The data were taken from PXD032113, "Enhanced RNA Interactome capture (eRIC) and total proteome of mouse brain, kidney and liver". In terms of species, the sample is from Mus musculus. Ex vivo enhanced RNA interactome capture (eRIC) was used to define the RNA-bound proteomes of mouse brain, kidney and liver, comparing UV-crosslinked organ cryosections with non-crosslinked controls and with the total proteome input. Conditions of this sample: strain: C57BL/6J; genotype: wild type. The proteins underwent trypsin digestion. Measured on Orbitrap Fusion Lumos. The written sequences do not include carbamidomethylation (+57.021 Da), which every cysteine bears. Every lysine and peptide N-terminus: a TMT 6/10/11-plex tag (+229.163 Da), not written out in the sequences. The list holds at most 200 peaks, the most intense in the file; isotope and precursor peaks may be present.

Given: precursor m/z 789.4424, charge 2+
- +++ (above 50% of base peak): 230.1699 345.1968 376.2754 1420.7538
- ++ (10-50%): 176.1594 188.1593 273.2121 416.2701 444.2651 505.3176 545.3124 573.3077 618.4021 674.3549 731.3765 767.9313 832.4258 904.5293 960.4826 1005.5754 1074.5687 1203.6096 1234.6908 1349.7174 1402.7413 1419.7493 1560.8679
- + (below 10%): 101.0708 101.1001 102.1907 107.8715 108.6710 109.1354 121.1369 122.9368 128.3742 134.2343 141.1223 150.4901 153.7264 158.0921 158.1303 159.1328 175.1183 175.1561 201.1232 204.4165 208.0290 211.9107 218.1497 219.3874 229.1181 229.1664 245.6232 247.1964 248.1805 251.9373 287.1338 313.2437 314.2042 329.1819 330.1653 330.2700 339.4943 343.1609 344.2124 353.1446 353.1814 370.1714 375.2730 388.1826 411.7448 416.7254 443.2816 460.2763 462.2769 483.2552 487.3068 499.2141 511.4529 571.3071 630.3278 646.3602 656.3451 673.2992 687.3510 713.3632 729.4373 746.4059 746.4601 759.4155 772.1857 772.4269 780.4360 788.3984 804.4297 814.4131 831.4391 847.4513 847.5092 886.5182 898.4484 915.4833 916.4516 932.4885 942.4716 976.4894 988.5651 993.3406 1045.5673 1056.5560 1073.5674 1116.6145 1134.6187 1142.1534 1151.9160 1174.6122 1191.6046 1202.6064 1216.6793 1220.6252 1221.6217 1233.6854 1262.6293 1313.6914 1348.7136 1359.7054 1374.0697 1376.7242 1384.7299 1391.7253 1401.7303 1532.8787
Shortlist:
  DVETGTQLEK (99%)
Elemental formula: C62[13C]8H118N14[15N]2O24
Precursor error: -0.7 ppm
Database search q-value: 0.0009
Taxon: Mus musculus
Observed mass: 1576.870 Da
Stretches of unproven order: none
Assigned peaks:
| m/z | ion |
|---|---|
| 101.0708 | immonium Q |
| 201.1232 | internal VE-CO |
| 229.1181 | internal VE |
| 230.1699 | intact tag |
| 287.1338 | internal GTQ |
| 330.1653 | internal VET |
| 345.1968 | b1 |
| 376.2754 | y1 |
| 388.1826 | internal TGTQ |
| 416.2701 | a2 |
| 444.2651 | b2 |
| 487.3068 | y2-H2O |
| 505.3176 | y2 |
| 545.3124 | a3 |
| 573.3077 | b3 |
| 618.4021 | y3 |
| 646.3602 | a4 |
| 656.3451 | b4-H2O |
| 674.3549 | b4 |
| 713.3632 | b5-H2O |
| 729.4373 | y4-NH3 |
| 731.3765 | b5 |
| 746.4601 | y4 |
| 780.4360 | precursor-H2O++ |
| 804.4297 | a6 |
| 814.4131 | b6-H2O |
| 832.4258 | b6 |
| 847.5092 | y5 |
| 886.5182 | y6-H2O |
| 904.5293 | y6 |
| 932.4885 | a7 |
| 942.4716 | b7-H2O |
| 960.4826 | b7 |
| 1005.5754 | y7 |
| 1045.5673 | a8 |
| 1073.5674 | b8 |
| 1116.6145 | y8-H2O |
| 1134.6187 | y8 |
| 1174.6122 | a9 |
| 1202.6064 | b9 |
| 1233.6854 | y9 |